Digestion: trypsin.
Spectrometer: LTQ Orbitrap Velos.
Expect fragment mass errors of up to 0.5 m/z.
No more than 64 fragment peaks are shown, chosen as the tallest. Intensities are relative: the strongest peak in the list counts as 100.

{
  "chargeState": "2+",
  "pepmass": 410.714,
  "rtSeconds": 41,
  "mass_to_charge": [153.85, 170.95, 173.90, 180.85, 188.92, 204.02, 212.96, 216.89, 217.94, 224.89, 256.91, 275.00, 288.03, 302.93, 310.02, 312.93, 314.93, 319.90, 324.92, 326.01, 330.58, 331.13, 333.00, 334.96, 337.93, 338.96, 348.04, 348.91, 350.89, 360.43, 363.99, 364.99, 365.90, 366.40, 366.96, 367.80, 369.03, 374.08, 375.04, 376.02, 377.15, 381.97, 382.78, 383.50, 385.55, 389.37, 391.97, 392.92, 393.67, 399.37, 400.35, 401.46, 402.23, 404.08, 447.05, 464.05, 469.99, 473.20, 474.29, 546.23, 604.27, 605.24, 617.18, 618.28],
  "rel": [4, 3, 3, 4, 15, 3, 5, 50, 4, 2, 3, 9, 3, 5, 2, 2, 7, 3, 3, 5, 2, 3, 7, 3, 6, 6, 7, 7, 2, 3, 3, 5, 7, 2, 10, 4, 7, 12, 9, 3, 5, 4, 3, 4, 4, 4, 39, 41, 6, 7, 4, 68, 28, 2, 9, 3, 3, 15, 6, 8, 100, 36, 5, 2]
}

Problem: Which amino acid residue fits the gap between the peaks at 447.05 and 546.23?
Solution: That is a gap of 99.18, so it matches valine (V) (residue mass 99.07).

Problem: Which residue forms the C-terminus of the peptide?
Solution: Lysine [K].

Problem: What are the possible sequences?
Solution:
1. SEMVVAGK (confidence 0.98)

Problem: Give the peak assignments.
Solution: 188.92 a2, 204.02 y2, 216.89 b2, 275.00 y3, 348.04 b3, 366.96 y7^2, 374.08 y4, 401.46 precursor-H2O^2, 447.05 b4, 473.20 y5, 474.29 y5 13C, 546.23 b5, 604.27 y6, 605.24 y6 13C, 617.18 b6, 618.28 b6 13C

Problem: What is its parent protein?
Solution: Inter-alpha-trypsin inhibitor heavy chain H4 (ITIH4, Q14624), residues 489 to 496.

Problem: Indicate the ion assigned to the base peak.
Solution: The m/z 604.27 peak is y6, meaning the last 6 residues (MVVAGK), charge 1+.

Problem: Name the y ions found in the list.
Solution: y2, y3, y4, y5, y6 and y7.